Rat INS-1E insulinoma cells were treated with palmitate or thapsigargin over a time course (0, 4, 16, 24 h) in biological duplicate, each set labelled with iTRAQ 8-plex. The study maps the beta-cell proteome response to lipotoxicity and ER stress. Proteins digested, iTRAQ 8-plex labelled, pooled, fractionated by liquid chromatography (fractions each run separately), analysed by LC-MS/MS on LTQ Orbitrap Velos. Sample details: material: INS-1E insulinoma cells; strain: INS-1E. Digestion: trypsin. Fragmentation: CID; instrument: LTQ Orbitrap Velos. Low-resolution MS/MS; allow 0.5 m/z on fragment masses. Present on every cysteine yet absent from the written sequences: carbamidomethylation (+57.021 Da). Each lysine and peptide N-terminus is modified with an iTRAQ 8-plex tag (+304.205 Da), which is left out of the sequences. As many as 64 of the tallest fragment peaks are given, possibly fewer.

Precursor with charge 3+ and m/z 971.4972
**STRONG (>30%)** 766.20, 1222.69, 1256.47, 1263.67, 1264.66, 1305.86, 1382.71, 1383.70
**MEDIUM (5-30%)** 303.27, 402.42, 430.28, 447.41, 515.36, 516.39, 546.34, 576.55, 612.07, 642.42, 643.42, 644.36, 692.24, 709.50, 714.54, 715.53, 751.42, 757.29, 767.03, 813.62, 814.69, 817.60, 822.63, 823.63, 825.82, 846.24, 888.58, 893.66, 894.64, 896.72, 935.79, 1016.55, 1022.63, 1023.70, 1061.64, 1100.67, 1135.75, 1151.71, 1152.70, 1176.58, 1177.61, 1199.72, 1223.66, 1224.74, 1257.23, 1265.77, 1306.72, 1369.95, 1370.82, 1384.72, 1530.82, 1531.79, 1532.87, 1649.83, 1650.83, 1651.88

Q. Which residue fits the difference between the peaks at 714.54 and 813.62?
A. Delta = 99.08; match: valine (V) (residue mass 99.07).

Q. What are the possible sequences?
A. GAIYLAEEACPGISDTM[Oxidation]VAQLVQR
Confidence: 0.99

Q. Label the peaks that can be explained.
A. 303.27: y2, 447.41: b6(2+), 515.36: y4, 516.39: y4 isotope, 546.34: b3, 576.55: b8(2+), 612.07: b9(2+), 643.42: y5, 644.36: y5 isotope, 709.50: b4, 714.54: y6, 715.53: y6 isotope, 766.20: y14(2+), 813.62: y7, 814.69: y7 isotope, 822.63: b5, 823.63: b5 isotope, 825.82: b13(2+), 846.24: y15(2+), 893.66: b6, 894.64: b6 isotope, 1022.63: b7, 1023.70: b7 isotope, 1061.64: y9, 1135.75: b19(2+), 1151.71: b8, 1152.70: b8 isotope, 1176.58: y10, 1199.72: b20(2+), 1222.69: b9, 1223.66: b9 isotope, 1256.47: b21(2+), 1263.67: y11, 1264.66: y11 isotope, 1305.86: b22(2+), 1369.95: b23(2+), 1382.71: b10, 1383.70: b10 isotope, 1530.82: y14, 1531.79: y14 isotope, 1649.83: b13, 1650.83: b13 isotope